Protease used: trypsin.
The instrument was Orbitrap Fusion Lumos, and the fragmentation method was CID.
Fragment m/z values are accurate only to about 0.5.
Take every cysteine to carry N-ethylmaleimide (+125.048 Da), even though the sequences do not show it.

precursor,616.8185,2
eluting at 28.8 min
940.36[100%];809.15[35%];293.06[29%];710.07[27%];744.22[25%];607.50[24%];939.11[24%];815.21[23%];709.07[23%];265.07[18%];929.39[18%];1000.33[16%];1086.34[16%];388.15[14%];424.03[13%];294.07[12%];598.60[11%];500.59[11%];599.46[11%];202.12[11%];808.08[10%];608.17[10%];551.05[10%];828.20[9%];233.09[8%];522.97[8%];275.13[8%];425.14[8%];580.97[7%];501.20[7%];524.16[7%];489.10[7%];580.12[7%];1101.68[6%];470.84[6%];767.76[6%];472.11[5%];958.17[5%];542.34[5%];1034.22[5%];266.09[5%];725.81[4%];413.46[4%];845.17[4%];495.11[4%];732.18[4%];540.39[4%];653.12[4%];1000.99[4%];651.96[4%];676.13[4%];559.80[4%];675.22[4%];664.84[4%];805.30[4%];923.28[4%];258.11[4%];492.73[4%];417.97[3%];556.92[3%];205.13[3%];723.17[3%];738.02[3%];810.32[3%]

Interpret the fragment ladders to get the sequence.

In neutral form, the 2+ precursor at m/z 616.8185 has a mass of 1231.622 Da.

From a start of water plus a proton (19.018), the y ions read from the C-terminal end:
y2 275.13: +256.11 = a gap consistent with K/Q + K/Q
y3 388.15: +113.02 = L/I
y4 501.20: +113.05 = L/I
y6 744.22: +243.02 = maybe D + K/Q, or E + N, or G + W, or R + S; order not shown
y7 815.21: +70.99 = A
y8 929.39: +114.18 = N
y9 1000.33: +70.94 = A
Delta (MH+ - last y): 232.30 = maybe M + T; order not shown

Here is the b series, read from the N-terminus and starting from a proton (1.007):
b2 233.09: +232.08 = maybe M + T; order not shown
b4 417.97: +184.88 = maybe A + N, or G + K/Q; order not shown
b5 489.10: +71.13 = A
b7 732.18: +243.08 = maybe D + K/Q, or E + N, or G + W, or R + S; order not shown
b8 845.17: +112.99 = L/I
b9 958.17: +113.00 = L/I
b10 1086.34: +128.17 = K/Q
Last b ion to MH+ minus water: 128.28 = K/Q

Reading, N- to C-terminus: [232.08]ANA[243.08]LL(K/Q)(K/Q) (unresolved stretches are given as masses). Leu and Ile weigh the same, so both are written L.

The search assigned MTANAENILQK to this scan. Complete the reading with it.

The gap of 232.08 is MT, calculated 232.088.
The gap of 243.08 is EN, calculated 243.086.
Peptide mass: 1231.623 Da (calculated).

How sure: very high, 99%
Annotation: 275.13 = y2 | 388.15 = y3 | 501.20 = y4 | 744.22 = y6 | 815.21 = y7 | 929.39 = y8 | 1000.33 = y9 | 500.59 = y9++ | 551.05 = y10++ | 233.09 = b2 | 417.97 = b4 | 489.10 = b5 | 732.18 = b7 | 845.17 = b8 | 958.17 = b9 | 1086.34 = b10 | 472.11 = b5-NH3 | 828.20 = b8-NH3 | 940.36 = b9-H2O | 607.50 = p-H2O++